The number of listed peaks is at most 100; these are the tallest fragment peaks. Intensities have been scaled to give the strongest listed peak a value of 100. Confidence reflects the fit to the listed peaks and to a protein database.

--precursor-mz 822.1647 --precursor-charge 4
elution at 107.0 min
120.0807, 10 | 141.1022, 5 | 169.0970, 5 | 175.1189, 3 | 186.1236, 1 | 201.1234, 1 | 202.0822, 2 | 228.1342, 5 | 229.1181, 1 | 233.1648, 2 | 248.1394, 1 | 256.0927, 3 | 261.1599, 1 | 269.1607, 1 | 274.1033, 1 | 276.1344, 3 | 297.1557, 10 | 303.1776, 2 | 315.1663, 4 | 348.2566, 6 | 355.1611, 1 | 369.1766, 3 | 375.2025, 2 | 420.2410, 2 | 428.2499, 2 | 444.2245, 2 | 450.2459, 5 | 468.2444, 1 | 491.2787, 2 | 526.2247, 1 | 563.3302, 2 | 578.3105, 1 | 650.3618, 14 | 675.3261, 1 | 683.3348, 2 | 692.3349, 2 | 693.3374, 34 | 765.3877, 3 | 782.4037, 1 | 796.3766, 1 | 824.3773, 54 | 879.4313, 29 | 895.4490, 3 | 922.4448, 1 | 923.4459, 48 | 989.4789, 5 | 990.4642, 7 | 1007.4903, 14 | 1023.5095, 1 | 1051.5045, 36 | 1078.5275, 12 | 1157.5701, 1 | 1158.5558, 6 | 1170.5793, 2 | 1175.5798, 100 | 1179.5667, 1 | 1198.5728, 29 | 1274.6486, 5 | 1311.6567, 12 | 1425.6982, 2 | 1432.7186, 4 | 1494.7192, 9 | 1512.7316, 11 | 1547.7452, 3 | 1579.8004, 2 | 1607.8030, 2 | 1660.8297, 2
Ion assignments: 175.1189 is y1+ | 303.1776 is y2+ | 450.2459 is y3+ | 563.3302 is y4+ | 650.3618 is y5+ | 765.3877 is y6+ | 879.4313 is y8+ | 1007.4903 is y9+ | 1078.5275 is y10+ | 1175.5798 is y11+ | 1274.6486 is y12+ | 1432.7186 is y14+ | 1547.7452 is y15+ | 1660.8297 is y16+ | 420.2410 is b1+ | 491.2787 is b2+ | 578.3105 is b3+ | 693.3374 is b4+ | 824.3773 is b5+ | 923.4459 is b6+ | 1051.5045 is b7+ | 1198.5728 is b8+ | 1311.6567 is b9+ | 1425.6982 is b10+ | 1512.7316 is b11+ | 989.4789 is y9-H2O+ | 990.4642 is y9-NH3+ | 1157.5701 is y11-H2O+ | 1158.5558 is y11-NH3+ | 675.3261 is b4-H2O+ | 1494.7192 is b11-H2O+ | 1607.8030 is b12-H2O+ | 895.4490 is a6+ | 1023.5095 is a7+ | 1170.5793 is a8+ | 141.1022 is internal PA-CO | 169.0970 is internal PA | 201.1234 is internal SI | 202.0822 is internal NS | 228.1342 is internal VQ | 229.1181 is internal LD | 233.1648 is internal FI-CO | 248.1394 is internal QF-CO | 256.0927 is internal ASD-H2O | 261.1599 is internal FI | 274.1033 is internal ASD | 276.1344 is internal QF | 297.1557 is internal PAQ | 315.1663 is internal INS | 375.2025 is internal VQF | 428.2499 is internal INSI | 526.2247 is internal PAQGGD | 120.0807 is imm. F
Top candidate: (+304.21)-DASDMVQFINSILDGTVPAQGGDSIFQR (prob. 0.99)
Monoisotopic mass: 3284.6308 Da | Mass error: -0.3 ppm | Cleavages seen: 25 of 27 | Measured neutral mass: 3284.630 Da

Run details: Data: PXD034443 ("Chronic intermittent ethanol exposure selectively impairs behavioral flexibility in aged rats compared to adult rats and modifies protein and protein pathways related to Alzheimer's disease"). The sample comes from Rattus norvegicus. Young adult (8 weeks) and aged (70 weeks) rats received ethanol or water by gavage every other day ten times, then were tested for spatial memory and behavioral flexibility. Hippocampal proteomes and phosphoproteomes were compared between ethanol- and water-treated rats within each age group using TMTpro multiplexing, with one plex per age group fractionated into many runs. The sample: material: hippocampus; time: aged (70 weeks old at start); tmt mix: ethanol gavage and water gavage rats; fraction: 14. Enzyme: trypsin. Source instrument: Q Exactive HF.